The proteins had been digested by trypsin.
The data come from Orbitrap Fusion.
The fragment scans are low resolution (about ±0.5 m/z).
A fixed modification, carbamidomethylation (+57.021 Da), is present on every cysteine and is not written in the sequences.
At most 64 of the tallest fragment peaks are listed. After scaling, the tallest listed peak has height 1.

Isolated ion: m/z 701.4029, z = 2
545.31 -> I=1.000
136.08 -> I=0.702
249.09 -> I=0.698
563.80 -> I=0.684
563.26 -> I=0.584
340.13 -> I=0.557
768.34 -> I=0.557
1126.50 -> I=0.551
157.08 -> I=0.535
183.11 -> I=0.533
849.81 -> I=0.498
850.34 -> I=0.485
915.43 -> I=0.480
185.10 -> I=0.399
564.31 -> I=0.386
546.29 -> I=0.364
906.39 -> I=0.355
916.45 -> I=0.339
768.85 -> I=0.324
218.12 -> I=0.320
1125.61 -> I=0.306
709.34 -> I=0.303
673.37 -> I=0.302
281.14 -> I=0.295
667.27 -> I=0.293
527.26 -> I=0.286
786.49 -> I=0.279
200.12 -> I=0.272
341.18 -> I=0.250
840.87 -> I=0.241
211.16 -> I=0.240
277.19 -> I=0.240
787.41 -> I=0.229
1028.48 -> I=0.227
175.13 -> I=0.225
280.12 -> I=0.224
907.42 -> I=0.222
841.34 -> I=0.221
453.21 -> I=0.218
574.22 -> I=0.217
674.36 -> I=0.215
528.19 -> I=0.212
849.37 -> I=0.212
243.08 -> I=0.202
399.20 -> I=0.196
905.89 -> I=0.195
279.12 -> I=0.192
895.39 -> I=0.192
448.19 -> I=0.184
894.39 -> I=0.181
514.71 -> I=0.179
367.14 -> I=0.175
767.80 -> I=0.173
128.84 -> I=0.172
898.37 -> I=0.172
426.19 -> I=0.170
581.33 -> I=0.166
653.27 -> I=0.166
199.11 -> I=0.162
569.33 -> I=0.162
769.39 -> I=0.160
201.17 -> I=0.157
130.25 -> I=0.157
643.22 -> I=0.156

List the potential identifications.
YIPLEIKPTEAK
Assignment confidence: 99%

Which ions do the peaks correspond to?
y2-H2O+ 200.12 | y2+ 218.12 | a2+ 249.09 | b2+ 277.19 | y4+ 448.19 | y9++ 514.71 | y5-H2O+ 527.26 | y5+ 545.31 | y5+ 13C 546.29 | y10++ 563.80 | y6+ 673.37 | y7+ 786.49 | y8+ 915.43 | y8+ 13C 916.45 | y9+ 1028.48 | y10+ 1125.61

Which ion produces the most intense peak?
m/z 545.31 = y5+; the last 5 residues (PTEAK), charge 1+.

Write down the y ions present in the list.
y2, y4, y5, y6, y7, y8, y9 and y10.

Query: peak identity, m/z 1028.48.
Assignment for m/z 1028.48: y9+, i.e. the last 9 residues (LEIKPTEAK), charge 1+.